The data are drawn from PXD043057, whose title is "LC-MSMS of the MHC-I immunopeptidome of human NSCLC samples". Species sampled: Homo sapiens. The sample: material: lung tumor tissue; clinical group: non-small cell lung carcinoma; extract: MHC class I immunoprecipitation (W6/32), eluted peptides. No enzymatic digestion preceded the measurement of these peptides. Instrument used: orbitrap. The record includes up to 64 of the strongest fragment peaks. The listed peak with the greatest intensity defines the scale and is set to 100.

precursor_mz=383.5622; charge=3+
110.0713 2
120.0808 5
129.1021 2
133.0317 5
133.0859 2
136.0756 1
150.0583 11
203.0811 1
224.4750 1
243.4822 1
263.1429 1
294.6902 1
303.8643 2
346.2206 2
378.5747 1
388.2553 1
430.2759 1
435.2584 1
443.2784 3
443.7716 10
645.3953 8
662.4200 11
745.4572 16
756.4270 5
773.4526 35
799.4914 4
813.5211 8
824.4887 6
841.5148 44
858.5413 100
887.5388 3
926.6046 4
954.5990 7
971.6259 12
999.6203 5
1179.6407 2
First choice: RRFKGQILM [confident, 99%]
Mods: none; Formula: C51H89N17O11S; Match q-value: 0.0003; Stretches of unproven order: R1-K4
Fragment matches: imm. F at 120.0808, y1 at 150.0583, y2 at 263.1429, b4++ at 294.6902, b7-NH3++ at 435.2584, b7++ at 443.7716, b5 at 645.3953, a6 at 745.4572, b6-NH3 at 756.4270, b6 at 773.4526, a8 at 971.6259, b8 at 999.6203